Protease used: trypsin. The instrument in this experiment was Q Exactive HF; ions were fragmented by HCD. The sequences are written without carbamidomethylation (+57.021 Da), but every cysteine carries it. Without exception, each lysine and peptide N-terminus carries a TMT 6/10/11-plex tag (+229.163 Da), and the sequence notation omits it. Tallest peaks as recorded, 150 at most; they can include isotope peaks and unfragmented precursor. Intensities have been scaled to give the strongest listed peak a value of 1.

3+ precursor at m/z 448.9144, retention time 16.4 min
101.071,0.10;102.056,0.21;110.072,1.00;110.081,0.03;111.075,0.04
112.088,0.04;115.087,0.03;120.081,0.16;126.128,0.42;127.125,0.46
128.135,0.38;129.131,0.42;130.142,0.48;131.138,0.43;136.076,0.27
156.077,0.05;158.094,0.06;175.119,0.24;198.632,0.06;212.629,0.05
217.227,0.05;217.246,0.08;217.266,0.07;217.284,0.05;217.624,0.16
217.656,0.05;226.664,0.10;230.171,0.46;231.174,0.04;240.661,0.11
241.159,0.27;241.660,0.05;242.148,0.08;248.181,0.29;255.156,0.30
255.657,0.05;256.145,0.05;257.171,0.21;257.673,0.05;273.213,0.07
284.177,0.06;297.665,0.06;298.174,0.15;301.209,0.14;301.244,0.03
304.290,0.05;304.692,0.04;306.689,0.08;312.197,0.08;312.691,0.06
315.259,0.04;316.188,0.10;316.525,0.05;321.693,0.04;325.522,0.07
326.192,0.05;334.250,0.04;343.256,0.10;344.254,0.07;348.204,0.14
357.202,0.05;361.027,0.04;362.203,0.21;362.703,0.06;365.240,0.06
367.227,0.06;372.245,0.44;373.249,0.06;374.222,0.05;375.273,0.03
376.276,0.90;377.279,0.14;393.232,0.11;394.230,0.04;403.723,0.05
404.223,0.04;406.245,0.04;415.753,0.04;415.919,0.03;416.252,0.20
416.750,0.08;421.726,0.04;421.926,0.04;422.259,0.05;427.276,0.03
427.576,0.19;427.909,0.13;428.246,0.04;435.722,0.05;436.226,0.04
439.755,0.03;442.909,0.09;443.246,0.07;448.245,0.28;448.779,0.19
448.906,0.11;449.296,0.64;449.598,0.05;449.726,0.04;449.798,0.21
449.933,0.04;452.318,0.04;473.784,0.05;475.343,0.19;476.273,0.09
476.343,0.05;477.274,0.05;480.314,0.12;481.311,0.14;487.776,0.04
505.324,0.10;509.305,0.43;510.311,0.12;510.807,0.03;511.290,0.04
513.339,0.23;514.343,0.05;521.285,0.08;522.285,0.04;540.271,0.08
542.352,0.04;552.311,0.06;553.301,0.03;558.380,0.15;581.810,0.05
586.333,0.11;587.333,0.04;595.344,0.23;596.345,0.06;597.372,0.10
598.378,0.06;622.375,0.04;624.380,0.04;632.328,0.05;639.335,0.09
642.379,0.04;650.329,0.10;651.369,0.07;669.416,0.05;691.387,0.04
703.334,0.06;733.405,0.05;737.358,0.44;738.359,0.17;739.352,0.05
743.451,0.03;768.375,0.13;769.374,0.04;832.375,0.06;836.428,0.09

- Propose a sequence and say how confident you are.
  AAHVSEQFAR
How sure: secure, 99%

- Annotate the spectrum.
  101.07 imm Q
102.06 imm E
110.07 imm H
111.08 imm H 13C
112.09 imm R-NH3
120.08 imm F
126.13 reporter ion
127.13 reporter ion
128.14 reporter ion
129.13 reporter ion
130.14 reporter ion
131.14 reporter ion
158.09 y(1)-NH3
175.12 y(1)
230.17 whole tag
231.17 whole tag 13C
255.16 b(3)(2+)
255.66 b(3)(2+) 13C
273.21 a(1)
301.21 b(1)
304.69 b(4)(2+)
344.25 a(2)
348.20 b(5)(2+)
372.25 b(2)
373.25 b(2) 13C
403.72 b(6)-H2O(2+)
404.22 b(6)-H2O(2+) 13C
442.91 p-H2O(3+)
443.25 p-H2O(3+) 13C
481.31 a(3)
509.31 b(3)
510.31 b(3) 13C
521.29 y(4)
522.29 y(4) 13C
650.33 y(5)
737.36 y(6)
738.36 y(6) 13C
836.43 y(7)

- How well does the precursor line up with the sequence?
  Theoretical m/z 448.9122; mass error +4.8 ppm.